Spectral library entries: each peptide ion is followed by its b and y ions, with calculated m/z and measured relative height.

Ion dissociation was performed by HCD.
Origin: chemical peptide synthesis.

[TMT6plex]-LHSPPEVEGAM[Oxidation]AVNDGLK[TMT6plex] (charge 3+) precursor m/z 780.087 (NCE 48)
240.6602 8 b2++
284.1762 15 b3++
332.7026 34 b4++
343.2543 72 b1
376.2757 64 y1
381.2290 4 b5++
445.7503 53 b6++
480.3132 73 b2
489.3598 11 y2
495.2845 12 b7++
546.3813 50 y3
559.8058 6 b8++
567.3452 100 b3
588.3165 13 b9++
623.8351 1 b10++
661.4082 8 y4
664.3979 3 b4
775.4511 11 y5
874.5195 3 y6
890.4933 16 b6
945.5566 3 y7
989.5618 3 b7

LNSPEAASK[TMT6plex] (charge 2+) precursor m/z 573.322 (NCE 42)
228.1343 39 b2
315.1663 11 b3
376.2757 41 y1
416.2423 12 y6++
463.3078 91 y2
534.3448 82 y3
605.3820 100 y4
734.4246 41 y5
831.4774 30 y6
918.5094 7 y7

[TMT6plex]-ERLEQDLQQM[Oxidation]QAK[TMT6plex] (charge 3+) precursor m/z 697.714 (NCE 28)
258.1606 2 b2++
288.1894 1 y3++
359.2128 2 b1
361.7071 6 y4++
376.2757 26 y1
379.2239 10 b4++
425.7363 7 y5++
443.2532 3 b5++
447.3128 33 y2
489.7656 4 y6++
500.7667 100 b6++
515.3139 1 b2
546.3077 1 y7++
557.3087 14 b7++
575.3714 28 y3
621.3380 50 b8++
685.3673 62 b9++
722.4068 16 y4
757.4406 2 b4
758.8850 17 b10++
822.9143 12 b11++
850.4654 9 y5
858.4329 6 b12++
866.9643 2 y12++
978.5240 2 y6
1000.5261 7 b6
1091.6080 9 y7
1113.6101 4 b7
1241.6687 7 b8
1369.7273 2 b9

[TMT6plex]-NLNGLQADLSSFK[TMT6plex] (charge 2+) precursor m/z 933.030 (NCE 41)
344.2131 100 b1
376.2757 80 y1
457.2972 36 b2
523.3442 29 y2
571.3401 41 b3
610.3762 27 y3
628.3616 44 b4
697.4082 29 y4
741.4457 47 b5
810.4922 29 y5
869.5042 20 b6
925.5192 10 y6
996.5563 13 y7
1055.5682 21 b8
1124.6149 4 y8
1168.6523 3 b9
1237.6990 2 y9
1294.7205 2 y10
1408.7633 2 y11

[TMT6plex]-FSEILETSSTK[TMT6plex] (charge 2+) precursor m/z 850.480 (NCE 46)
376.2757 20 y1
377.2386 39 b1
464.2707 37 b2
477.3234 9 y2
564.3555 7 y3
593.3132 100 b3
651.3875 8 y4
706.3973 29 b4
752.4351 5 y5
819.4814 12 b5
881.4777 3 y6
948.5240 8 b6
994.5618 2 y7
1049.5717 1 b7

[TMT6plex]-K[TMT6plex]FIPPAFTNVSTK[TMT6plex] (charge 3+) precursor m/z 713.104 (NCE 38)
294.2177 11 b1++
367.7519 55 b2++
376.2757 21 y1
424.2939 100 b3++
472.8203 16 b4++
477.3234 20 y2
521.3467 2 b5++
556.8652 29 b6++
564.3555 60 y3
587.4281 16 b1
597.3400 2 y9++
630.3995 14 b7++
645.8664 25 y10++
663.4238 18 y4
680.9233 12 b8++
734.4965 31 b2
737.9448 9 b9++
777.4668 16 y5
787.4789 2 b10++
847.5806 39 b3
878.5145 12 y6
1025.5829 5 y7
1096.6200 4 y8
1112.7233 3 b6
1193.6727 5 y9
1259.7916 1 b7
1290.7255 9 y10

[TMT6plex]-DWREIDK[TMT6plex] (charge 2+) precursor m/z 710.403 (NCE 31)
345.1971 4 b1
376.2757 23 y1
491.3027 1 y2
522.7692 4 b6++
538.3085 100 y6++
604.3867 1 y3
687.3776 2 b3
733.4293 2 y4
1044.5311 23 b6
1075.6097 3 y6

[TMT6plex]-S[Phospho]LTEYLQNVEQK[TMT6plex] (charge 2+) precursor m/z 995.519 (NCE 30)
376.2757 100 y1
397.1686 66 b1
504.3343 95 y2
510.2526 8 b2
611.3003 6 b3
633.3769 91 y3
732.4453 38 y4
740.3429 39 b4
846.4882 75 y5
903.4062 37 b5
974.5468 71 y6
1016.4903 33 b6
1087.6309 58 y7
1144.5488 17 b7
1250.6942 57 y8
1258.5918 5 b8
1357.6602 13 b9
1379.7368 28 y9
1480.7845 32 y10
1486.7028 7 b10
1593.8685 24 y11
1614.7614 9 b11

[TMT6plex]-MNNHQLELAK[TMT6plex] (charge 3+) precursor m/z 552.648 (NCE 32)
363.6814 31 b4++
376.2757 29 y1
427.7107 100 b5++
447.3128 45 y2
475.2536 4 b2
484.2527 27 b6++
534.3242 6 y7++
548.7740 39 b7++
560.3969 39 y3
589.2966 27 b3
605.3160 6 b8++
640.8346 2 b9++
689.4395 51 y4
726.3555 33 b4
802.5236 49 y5
854.4141 4 b5
930.5822 4 y6

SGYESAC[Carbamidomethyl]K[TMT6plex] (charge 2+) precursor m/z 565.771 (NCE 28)
308.1241 30 b3
347.6914 3 y4++
376.2757 33 y1
412.2127 9 y5++
437.1667 22 b4
493.7444 16 y6++
524.1987 10 b5
536.3064 92 y2
595.2358 10 b6
607.3435 51 y3
694.3755 100 y4
755.2665 2 b7
823.4181 31 y5

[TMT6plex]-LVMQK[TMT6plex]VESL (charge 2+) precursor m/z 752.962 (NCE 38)
132.1019 2 y1
219.1339 4 y2
343.2543 100 b1
442.3227 65 b2
529.8434 64 b5++
573.3632 32 b3
579.3777 42 b6++
643.8990 77 b7++
687.4150 36 b8++
701.4218 25 b4
804.5028 18 y5
932.5614 14 y6
1058.6797 1 b5
1063.6019 27 y7
1162.6703 27 y8

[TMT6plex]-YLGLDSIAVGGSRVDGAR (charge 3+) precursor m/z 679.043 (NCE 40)
175.1190 100 y1
246.1561 2 y2
303.1775 93 y3
393.2336 33 b1
409.2174 2 y8++
418.2045 5 y4
437.7281 3 y9++
487.2623 3 y10++
506.3176 16 b2
517.2729 6 y5
522.7809 3 y11++
563.3391 28 b3
579.3229 3 y12++
622.8389 42 y13++
676.4232 17 b4
680.3524 5 y14++
759.9275 4 b13++
765.4052 13 y16++
791.4501 60 b5
809.4617 5 b14++
817.4275 6 y8
821.9472 15 y17++
866.9752 22 b15++
874.4490 6 y9
878.4821 54 b6
895.4859 3 b16++
931.0045 9 b17++
973.5174 6 y10
991.5662 13 b7
1044.5544 7 y11
1062.6033 15 b8